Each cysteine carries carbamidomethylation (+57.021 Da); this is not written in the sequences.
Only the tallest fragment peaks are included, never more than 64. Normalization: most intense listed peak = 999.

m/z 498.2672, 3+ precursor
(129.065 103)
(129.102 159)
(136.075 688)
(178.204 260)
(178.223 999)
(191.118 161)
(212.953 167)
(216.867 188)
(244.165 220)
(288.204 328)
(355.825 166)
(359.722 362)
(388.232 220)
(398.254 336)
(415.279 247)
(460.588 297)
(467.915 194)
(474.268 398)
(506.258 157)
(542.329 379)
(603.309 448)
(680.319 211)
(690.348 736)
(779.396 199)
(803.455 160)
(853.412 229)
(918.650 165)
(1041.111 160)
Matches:
* RIQK[+114.0429]YSEGEIR (prob. 99%)
Monoisotopic mass: 1491.7794 Da; Protein match: Ubiquitin carboxyl-terminal hydrolase isozyme L5 (UCHL5, Q9Y5K5); Protein positions: 207-217; Taxon: Homo sapiens; Order not fixed by the main ion series: R1-Q3, G8-E9, I10-R11
Peak labels: 136.08 [imm. Y], 191.12 [b(3)-17^2+], 288.20 [y(2)], 398.25 [b(3)], 474.27 [y(4)], 603.31 [y(5)], 690.35 [y(6)], 803.46 [b(5)], 853.41 [y(7)]

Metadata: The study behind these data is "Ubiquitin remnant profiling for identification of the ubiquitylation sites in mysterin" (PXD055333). This one is from Homo sapiens. The protease here was trypsin. The fragmentation method was HCD, and the measurements were made on Orbitrap Fusion Lumos.